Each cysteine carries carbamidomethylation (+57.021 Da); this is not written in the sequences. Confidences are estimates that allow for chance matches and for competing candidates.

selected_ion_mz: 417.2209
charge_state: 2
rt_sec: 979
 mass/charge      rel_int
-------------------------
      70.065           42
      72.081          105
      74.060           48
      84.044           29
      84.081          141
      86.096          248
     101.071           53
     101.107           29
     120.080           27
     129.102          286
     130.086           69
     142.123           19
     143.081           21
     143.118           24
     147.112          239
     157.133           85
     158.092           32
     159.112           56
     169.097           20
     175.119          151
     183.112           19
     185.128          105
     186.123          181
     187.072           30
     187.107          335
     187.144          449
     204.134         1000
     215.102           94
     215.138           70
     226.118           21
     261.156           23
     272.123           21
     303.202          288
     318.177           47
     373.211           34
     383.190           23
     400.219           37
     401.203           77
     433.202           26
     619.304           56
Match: TISVDGNK - 99%
Modified residues: none | Theoretical neutral mass: 832.4290 Da | Error: -2.2 ppm | Share of listed intensity explained: 40% | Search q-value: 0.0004 | From protein: Ras-related protein Rab-18 (RAB18, Q9NP72) | Protein positions: 49-56 | Precursor neutral mass: 832.427 Da | Stretches of unproven order: T1-I2, S3-V4
Peaks accounted for: y1 147.112, y2 261.156, y3 318.177, y4 433.202, y6 619.304, b2 215.138, y1-H2O 129.102, y1-NH3 130.086, a1 74.060, a2 187.144, internal VDG 272.123, immonium V 72.081, immonium K-NH3 84.081, immonium L/I 86.096, immonium K 101.107

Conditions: The study covers Caenorhabditis elegans and Homo sapiens. Worm lysates were used for GFP-Trap or UV-crosslinked biotinylated-probe mRNA pull-down. Bound proteins were digested on-bead with the iST kit (trypsin) and measured label-free on a Q Exactive HF. Cleavage enzyme: trypsin. How were the spectra acquired? On Q Exactive HF, using HCD.